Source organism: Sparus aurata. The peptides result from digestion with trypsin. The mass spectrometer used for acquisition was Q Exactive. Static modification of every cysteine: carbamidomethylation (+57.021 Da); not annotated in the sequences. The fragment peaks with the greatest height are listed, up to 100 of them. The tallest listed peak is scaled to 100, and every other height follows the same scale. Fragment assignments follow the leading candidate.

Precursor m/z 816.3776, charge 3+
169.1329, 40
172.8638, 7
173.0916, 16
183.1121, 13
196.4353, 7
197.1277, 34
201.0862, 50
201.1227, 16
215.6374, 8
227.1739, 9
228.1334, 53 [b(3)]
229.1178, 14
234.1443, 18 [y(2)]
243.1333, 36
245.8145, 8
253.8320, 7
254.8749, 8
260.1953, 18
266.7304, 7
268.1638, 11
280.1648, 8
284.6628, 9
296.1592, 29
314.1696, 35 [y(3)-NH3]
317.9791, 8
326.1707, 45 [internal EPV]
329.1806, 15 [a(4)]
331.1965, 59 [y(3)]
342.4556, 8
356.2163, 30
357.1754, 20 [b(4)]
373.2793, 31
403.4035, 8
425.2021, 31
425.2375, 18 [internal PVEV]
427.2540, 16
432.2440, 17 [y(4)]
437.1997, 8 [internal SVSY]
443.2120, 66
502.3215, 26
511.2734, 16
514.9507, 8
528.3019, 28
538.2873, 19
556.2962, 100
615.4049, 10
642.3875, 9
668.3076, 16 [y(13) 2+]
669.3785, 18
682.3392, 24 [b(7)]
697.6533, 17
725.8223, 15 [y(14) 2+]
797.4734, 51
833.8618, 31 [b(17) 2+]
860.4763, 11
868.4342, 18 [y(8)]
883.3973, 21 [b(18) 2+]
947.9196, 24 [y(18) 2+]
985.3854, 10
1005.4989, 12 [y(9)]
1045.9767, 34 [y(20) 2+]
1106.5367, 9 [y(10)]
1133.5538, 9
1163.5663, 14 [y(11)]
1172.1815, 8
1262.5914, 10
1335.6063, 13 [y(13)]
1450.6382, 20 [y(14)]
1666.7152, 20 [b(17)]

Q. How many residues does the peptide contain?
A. 24 residues long.

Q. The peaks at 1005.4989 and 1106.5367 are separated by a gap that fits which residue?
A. Spacing 101.0378 -> threonine (T), residue mass 101.0477.

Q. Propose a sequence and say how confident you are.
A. GVAEPVEVTDN[Deamidated]GDGTHSVSYTPSK (prob. 0.99)

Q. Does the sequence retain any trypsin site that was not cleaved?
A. Missed cleavages: none.

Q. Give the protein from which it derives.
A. Filamin B (FLNB, A0A671XTP3), residues 1471 to 1494.

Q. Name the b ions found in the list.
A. b3, b4, b7, b17 and b18.

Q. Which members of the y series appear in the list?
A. y2, y3, y4, y8, y9, y10, y11, y13, y14, y18 and y20.